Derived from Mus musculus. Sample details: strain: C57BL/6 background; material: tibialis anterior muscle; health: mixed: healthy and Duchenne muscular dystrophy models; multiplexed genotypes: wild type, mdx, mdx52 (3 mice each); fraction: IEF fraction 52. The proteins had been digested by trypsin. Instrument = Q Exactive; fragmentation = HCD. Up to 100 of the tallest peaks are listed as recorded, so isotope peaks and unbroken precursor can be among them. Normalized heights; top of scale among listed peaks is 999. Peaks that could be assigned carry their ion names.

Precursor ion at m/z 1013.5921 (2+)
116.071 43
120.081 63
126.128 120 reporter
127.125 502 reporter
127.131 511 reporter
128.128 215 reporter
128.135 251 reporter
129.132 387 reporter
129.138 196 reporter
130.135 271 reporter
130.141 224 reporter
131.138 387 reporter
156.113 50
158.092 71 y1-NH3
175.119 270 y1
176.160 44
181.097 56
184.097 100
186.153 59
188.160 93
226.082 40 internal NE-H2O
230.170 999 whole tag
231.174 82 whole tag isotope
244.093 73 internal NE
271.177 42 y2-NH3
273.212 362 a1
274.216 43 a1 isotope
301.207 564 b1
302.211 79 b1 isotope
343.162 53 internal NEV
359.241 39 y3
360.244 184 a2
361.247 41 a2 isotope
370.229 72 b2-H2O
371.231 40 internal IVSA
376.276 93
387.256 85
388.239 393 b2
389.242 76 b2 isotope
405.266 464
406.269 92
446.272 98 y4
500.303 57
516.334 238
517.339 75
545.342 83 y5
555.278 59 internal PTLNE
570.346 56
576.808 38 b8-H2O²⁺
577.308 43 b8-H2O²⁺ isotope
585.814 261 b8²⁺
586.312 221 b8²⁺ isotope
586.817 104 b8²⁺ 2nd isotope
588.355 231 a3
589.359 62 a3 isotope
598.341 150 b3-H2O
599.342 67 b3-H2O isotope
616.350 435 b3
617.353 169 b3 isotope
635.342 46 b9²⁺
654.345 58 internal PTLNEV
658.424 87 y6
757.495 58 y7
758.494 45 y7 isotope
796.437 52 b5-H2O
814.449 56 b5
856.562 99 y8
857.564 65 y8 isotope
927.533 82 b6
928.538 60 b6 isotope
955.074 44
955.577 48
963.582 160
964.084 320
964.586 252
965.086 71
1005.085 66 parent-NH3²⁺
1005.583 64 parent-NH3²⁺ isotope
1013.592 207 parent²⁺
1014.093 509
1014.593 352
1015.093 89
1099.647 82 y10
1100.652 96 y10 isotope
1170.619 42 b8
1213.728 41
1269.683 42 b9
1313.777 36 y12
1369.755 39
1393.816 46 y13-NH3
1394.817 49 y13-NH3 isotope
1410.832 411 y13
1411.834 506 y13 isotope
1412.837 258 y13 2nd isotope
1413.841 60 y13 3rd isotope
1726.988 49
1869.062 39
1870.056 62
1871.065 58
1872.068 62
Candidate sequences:
  [TMT6plex]-ASK[Succinyl]PTLNEVVIVSAIR (confidence 0.90)
Formula: C87[13C]4H157N22[15N]O28 | Theoretical neutral mass: 2025.1673 Da | Error: +1.2 ppm | Protein: Acetyl-CoA acetyltransferase, mitochondrial (Acat1, Q8QZT1) | Organism: Mus musculus | Peptide ends: one end was not made by the enzyme | Residues whose order the peaks leave open: N7-E8, A14-I15